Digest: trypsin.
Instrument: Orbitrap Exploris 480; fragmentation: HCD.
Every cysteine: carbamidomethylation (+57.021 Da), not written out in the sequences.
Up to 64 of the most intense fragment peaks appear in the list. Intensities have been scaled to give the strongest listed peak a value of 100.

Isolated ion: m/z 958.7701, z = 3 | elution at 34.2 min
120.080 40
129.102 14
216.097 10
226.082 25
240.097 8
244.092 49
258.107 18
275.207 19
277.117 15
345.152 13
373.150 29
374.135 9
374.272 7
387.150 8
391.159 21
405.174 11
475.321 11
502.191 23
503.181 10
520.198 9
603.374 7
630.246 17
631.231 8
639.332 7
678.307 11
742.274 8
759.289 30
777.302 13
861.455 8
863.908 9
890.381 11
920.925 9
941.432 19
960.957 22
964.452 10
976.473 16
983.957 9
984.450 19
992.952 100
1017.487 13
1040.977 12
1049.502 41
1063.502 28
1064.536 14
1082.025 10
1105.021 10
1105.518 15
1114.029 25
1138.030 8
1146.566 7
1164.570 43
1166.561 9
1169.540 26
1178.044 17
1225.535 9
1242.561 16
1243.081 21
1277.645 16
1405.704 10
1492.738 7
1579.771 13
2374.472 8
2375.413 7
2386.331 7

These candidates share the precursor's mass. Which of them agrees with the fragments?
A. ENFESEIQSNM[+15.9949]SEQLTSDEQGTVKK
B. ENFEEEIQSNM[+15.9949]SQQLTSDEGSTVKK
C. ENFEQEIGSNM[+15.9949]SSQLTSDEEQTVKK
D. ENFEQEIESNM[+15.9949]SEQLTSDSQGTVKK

Candidate C, ENFEQEIGSNM[+15.9949]SSQLTSDEEQTVKK. The number of matched b and y ions is 8 for A, 8 for B, 24 for C and 13 for D.

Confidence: 99%
Ions assigned: y18(2+) at 992.952, b2 at 244.092, y10 at 1164.570, y19(2+) at 1049.502, F immonium at 120.080, b6-H2O at 759.289, b3-H2O at 373.150, y9 at 1063.502, y21-NH3(2+) at 1169.540, b2-H2O at 226.082, y20(2+) at 1114.029, b4-H2O at 502.191, y18-CH4SO(2+) at 960.957, b3 at 391.159, y18-NH3(2+) at 984.450, y2 at 275.207, internal EQ at 258.107, y21(2+) at 1178.044, b5-H2O at 630.246, y8 at 976.473, y11 at 1277.645, y22(2+) at 1242.561, internal FE at 277.117, y20-NH3(2+) at 1105.518, y1-H2O at 129.102, b6 at 777.302, y14 at 1579.771, y19-NH3(2+) at 1040.977, y4 at 475.321, internal FEQ at 405.174, b7 at 890.381, b4-NH3 at 503.181, y12 at 1405.704, y17(2+) at 964.452, y20-H2O(2+) at 1105.021, a2 at 216.097, b4 at 520.198, y15(2+) at 863.908, b3-NH3 at 374.135, y16(2+) at 920.925, y18-H2O(2+) at 983.957, b5-NH3 at 631.231, internal EQ-H2O at 240.097, y7 at 861.455, internal EQE at 387.150, y10-H2O at 1146.566, y13 at 1492.738, y11(2+) at 639.332, y3 at 374.272, y5 at 603.374